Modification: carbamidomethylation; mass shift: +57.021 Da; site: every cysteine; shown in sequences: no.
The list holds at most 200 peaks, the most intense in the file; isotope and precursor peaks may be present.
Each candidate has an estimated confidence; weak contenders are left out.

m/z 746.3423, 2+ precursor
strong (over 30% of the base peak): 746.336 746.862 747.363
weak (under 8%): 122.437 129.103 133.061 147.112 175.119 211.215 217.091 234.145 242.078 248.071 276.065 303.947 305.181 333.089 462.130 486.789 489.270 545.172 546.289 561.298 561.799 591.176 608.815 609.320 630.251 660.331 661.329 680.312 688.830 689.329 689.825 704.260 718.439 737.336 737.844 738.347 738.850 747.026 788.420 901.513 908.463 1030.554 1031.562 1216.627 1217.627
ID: DCGEELKNGPSASK (0.99)
Error: +2.0 ppm
Intensity explained: 19%
Backbone bonds with an ion: 12 of 13
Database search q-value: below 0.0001
Neutral mass: 1490.670 Da
Order taken from the database: P10-S11
What each peak is: 129.103: y1-H2O, 147.112: y1, 234.145: y2, 248.071: a2, 276.065: b2, 305.181: y3, 333.089: b3, 462.130: b4, 489.270: y5, 546.289: y6, 591.176: b5, 608.815: y12++, 609.320: y12++ iso1, 660.331: y7, 680.312: y13-NH3++, 688.830: y13++, 689.329: y13++ iso1, 689.825: y13++ iso2, 704.260: b6, 737.336: p-H2O++, 788.420: y8, 901.513: y9, 1030.554: y10, 1031.562: y10 iso1, 1216.627: y12, 1217.627: y12 iso1

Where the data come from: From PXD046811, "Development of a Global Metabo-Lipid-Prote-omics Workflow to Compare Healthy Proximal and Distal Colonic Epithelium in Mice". The analysed material came from Mus musculus. Protease used: trypsin. Note that the data were acquired on Q Exactive HF-X with HCD fragmentation.